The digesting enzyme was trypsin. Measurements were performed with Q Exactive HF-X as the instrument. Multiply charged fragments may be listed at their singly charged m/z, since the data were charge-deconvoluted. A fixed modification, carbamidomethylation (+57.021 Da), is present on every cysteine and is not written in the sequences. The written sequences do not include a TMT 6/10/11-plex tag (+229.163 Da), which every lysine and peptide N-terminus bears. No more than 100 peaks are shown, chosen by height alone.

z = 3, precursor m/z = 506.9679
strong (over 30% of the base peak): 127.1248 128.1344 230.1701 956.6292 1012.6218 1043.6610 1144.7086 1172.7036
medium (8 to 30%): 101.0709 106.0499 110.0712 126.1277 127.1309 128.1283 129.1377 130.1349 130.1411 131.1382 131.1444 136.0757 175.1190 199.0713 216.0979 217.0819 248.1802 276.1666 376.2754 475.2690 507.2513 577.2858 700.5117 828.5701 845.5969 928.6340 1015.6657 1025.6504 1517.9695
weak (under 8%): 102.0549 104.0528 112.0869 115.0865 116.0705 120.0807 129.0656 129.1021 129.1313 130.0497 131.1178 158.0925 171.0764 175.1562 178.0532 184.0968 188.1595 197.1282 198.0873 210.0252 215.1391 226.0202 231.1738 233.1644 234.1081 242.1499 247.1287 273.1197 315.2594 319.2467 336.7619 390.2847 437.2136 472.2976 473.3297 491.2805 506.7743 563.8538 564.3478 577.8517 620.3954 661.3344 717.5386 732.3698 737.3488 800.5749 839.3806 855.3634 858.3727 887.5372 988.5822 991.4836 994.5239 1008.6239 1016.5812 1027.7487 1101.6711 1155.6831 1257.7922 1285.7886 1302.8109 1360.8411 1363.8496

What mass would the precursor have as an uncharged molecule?
The neutral mass is 1517.882 Da, from (m/z − 1.00728) × 3.

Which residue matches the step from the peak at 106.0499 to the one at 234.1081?
It works out to 128.0582, which fits glutamine (Q) (residue mass 128.0586).

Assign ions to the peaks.
1172.7036 (b(6)), 128.1344 (reporter ion), 1144.7086 (a(6)), 1043.6610 (b(5)), 127.1248 (reporter ion), 956.6292 (b(4)), 230.1701 (tag ion), 828.5701 (b(3)), 128.1283 (reporter ion), 130.1411 (reporter ion), 127.1309 (reporter ion), 129.1377 (reporter ion), 126.1277 (reporter ion), 130.1349 (reporter ion), 131.1444 (reporter ion), 928.6340 (a(4)), 131.1382 (reporter ion), 1015.6657 (a(5)), 1025.6504 (b(5)-H2O), 700.5117 (b(2)), 216.0979 (y(2)-H2O), 217.0819 (y(2)-NH3), 101.0709 (imm. Q), 106.0499 (y(1)), 102.0549 (imm. E), 1285.7886 (b(7)), 1257.7922 (a(7)), 577.8517 (b(6)-H2O++), 800.5749 (a(3)), 1155.6831 (b(6)-NH3), 231.1738 (tag ion iso1), 315.2594 (a(1)), 234.1081 (y(2)), 129.1313 (reporter ion)

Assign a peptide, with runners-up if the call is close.
LKQQSELQS
Estimated probability: 99%
Also possible: none in contention

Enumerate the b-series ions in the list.
b2, b3, b4, b5, b6 and b7.

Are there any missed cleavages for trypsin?
Missed sites: 1, after K2.

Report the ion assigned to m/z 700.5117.
The peak at m/z 700.5117 is the ion b(2), which here means the first 2 residues (LK), charge 1+.

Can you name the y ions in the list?
y1 and y2.